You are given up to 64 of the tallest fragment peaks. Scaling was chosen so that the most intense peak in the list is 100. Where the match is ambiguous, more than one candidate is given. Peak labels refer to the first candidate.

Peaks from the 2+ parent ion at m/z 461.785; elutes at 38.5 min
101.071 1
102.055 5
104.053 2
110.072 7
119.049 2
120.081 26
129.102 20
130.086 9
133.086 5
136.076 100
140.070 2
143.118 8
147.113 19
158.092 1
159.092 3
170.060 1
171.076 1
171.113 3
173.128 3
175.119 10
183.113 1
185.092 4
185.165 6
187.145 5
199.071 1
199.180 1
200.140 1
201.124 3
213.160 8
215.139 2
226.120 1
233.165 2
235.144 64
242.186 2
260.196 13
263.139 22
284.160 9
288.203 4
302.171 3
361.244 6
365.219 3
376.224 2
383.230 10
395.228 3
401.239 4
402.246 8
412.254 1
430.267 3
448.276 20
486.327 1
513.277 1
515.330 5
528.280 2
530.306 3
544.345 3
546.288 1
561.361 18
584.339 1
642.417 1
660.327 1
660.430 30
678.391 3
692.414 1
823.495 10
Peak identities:
147.113 → y1 +K
260.196 → y2 +L
361.244 → y3 +T
448.276 → y4 +S
561.361 → y5 +I
660.430 → y6 +V
823.495 → y7 +Y
412.254 → y7 2+
263.139 → b2 +VY
129.102 → y1-H2O
130.086 → y1-NH3
242.186 → y2-H2O
430.267 → y4-H2O
642.417 → y6-H2O
235.144 → a2
173.128 → internal-IS-CO
183.113 → internal-IS-H2O
185.165 → internal-VI-CO
187.145 → internal-TL-CO
201.124 → internal-IS
213.160 → internal-VI
215.139 → internal-TL
284.160 → internal-IST-H2O
302.171 → internal-IST
376.224 → internal-YVI
401.239 → internal-VIST
136.076 → Imm-Y
Likeliest peptide: VYVISTLK
Est. probability: 99%
Next best: none close
Chemical formula: C44H75N9O12
Theoretical neutral mass: 921.5535 Da
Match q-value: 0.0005
From protein: Putative helicase Ski2 (tst, Q9BI21)
Order not shown by the fragments: none

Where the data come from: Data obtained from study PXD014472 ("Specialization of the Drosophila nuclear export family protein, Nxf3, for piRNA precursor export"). This sample is of Drosophila melanogaster origin. Enzymatic digestion was performed using trypsin. Acquisition: HCD on Q Exactive HF.